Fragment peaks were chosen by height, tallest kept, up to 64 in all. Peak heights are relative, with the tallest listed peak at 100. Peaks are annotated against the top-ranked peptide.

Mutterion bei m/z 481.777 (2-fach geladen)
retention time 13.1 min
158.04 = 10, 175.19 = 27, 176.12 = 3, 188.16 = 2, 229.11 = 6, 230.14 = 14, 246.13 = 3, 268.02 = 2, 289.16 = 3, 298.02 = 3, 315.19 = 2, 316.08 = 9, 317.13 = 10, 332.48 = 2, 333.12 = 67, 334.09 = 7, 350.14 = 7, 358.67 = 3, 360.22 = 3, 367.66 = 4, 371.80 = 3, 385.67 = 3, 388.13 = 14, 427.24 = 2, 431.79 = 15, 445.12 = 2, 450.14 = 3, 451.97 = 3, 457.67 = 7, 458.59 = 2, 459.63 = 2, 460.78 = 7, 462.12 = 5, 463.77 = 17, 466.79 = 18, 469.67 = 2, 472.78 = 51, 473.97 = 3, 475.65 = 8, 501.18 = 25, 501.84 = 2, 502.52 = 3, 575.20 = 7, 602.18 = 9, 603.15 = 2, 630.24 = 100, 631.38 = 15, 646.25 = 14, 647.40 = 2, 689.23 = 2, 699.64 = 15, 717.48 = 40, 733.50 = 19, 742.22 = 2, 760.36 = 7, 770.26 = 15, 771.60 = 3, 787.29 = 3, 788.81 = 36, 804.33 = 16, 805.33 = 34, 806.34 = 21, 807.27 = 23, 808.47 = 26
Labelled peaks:
175.19: y1 +R
246.13: y2 +A
333.12: y3 +S
462.12: y4 +E
575.20: y5 +L
646.25: y6 +A
317.13: b1 +(tmt)-S
388.13: b2 +A
501.18: b3 +L
630.24: b4 +E
717.48: b5 +S
158.04: y1-NH3
229.11: y2-NH3
316.08: y3-NH3
770.26: b6-H2O
289.16: a1
360.22: a2
760.36: a6
472.78: precursor-H2O++
631.38: b4 13C
647.40: y6 13C
Possible peptides:
1. (tmt)-SALESAR 0.95
2. (tmt)-SAIESAR 0.05
I/L variants: identical fragment masses.
PTMs: a TMT 6/10/11-plex tag on the N-terminus | Chemical formula: C37[13C]4H72N11[15N]O14 | Bond coverage: 6 of 6 | Observed mass: 961.539 Da | Order not fixed by the main ion series: none

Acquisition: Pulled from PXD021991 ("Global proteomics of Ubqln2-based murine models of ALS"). Organisms in this study: Homo sapiens and Mus musculus. The sample was digested using trypsin. The method of fragmentation was CID. Fragment tolerance: 0.5 m/z.